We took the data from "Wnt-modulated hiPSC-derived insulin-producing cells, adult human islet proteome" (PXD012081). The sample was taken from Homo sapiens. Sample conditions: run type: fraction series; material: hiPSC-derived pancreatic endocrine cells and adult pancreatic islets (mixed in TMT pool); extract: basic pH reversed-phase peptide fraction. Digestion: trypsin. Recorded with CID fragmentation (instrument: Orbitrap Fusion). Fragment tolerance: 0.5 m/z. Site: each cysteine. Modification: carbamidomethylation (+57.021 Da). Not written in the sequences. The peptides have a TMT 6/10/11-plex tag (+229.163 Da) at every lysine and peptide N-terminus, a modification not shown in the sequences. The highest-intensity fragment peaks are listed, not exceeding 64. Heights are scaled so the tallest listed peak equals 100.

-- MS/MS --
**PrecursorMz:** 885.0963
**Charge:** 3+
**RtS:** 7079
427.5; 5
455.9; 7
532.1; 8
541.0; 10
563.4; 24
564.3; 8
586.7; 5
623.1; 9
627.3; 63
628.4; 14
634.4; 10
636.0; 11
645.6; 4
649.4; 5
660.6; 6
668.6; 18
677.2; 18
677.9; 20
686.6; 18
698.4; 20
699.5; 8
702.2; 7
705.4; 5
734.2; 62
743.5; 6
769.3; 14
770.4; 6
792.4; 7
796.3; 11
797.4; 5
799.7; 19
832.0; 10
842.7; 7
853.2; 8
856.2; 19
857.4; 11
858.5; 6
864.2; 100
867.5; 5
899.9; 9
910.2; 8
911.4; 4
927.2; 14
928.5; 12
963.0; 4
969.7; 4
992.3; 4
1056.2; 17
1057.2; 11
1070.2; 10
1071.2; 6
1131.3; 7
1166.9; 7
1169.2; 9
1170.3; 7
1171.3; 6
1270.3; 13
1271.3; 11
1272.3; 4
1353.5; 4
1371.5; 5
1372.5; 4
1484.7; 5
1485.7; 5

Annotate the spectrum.
627.3: y5, 698.4: y6 +A, 769.3: y7 +A, 856.2: y8 +S, 927.2: y9 +A, 1056.2: y10 +E, 1169.2: y11 +L, 792.4: y15++, 796.3: b6, 853.2: b7 +G, 1070.2: b9 +GC, 1270.3: b11 +TV, 1371.5: b12 +T, 686.6: b12++, 1484.7: b13 +L, 799.7: b14++ +L, 864.2: b15++ +E, 899.9: b16++ +A, 1353.5: b12-H2O, 677.2: b12-H2O++, 734.2: b13-H2O++, 628.4: y5 isotope, 699.5: y6 isotope, 770.4: y7 isotope, 797.4: b6 isotope, 857.4: y8 isotope, 1057.2: y10 isotope, 1071.2: b9 isotope, 1170.3: y11 isotope, 1271.3: b11 isotope, 1372.5: b12 isotope, 1485.7: b13 isotope

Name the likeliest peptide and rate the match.
M(ox)TGGGFGGCTVTLLEASAAPHAM(ox)R - near certain, 99%

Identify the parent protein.
Galactokinase (GALK1, P51570), residues 343 to 366.

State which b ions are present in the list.
b6, b7, b9, b11, b12, b13, b14, b15 and b16.